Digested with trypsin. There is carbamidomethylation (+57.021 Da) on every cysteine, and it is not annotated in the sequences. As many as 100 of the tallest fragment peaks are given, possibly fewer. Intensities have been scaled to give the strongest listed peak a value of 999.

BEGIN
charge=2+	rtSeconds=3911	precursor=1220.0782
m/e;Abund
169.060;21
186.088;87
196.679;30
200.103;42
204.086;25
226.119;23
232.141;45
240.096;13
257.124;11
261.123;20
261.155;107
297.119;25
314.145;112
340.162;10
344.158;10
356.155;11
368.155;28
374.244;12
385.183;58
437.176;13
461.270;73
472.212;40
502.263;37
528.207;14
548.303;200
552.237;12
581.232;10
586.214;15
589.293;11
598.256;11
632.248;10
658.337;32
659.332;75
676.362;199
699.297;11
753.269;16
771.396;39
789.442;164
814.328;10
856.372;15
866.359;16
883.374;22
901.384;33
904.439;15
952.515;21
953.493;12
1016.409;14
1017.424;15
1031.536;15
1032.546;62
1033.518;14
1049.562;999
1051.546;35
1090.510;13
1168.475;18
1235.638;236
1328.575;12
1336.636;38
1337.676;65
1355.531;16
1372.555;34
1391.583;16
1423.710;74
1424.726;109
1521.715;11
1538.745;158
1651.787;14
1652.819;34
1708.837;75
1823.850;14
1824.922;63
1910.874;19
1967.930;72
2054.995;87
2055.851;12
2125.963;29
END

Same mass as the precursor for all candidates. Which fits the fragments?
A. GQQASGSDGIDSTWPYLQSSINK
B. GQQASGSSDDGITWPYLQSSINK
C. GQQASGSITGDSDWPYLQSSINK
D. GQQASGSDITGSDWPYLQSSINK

It's A: GQQASGSDGIDSTWPYLQSSINK.

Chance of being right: 0.99
Peak identities: 169.060 b2-NH3, 186.088 b2, 200.103 int QA, 257.124 int QQ, 261.123 int PY, 261.155 y2, 297.119 b3-NH3, 314.145 b3, 344.158 int QASG, 368.155 b4-NH3, 374.244 y3, 385.183 b4, 461.270 y4, 472.212 b5, 502.263 int PYLQ, 548.303 y5, 589.293 int PYLQS, 598.256 b7-H2O, 659.332 y6-NH3, 676.362 y6, 789.442 y7, 883.374 b10-H2O, 901.384 b10, 952.515 y8, 1016.409 b11, 1031.536 y9-H2O, 1032.546 y9-NH3, 1049.562 y9, 1235.638 y10, 1372.555 b14-H2O, 1423.710 y12, 1424.726 y12 iso1, 1521.715 y13-NH3, 1538.745 y13, 1708.837 y15, 1823.850 y16, 1967.930 y18, 2054.995 y19, 2125.963 y20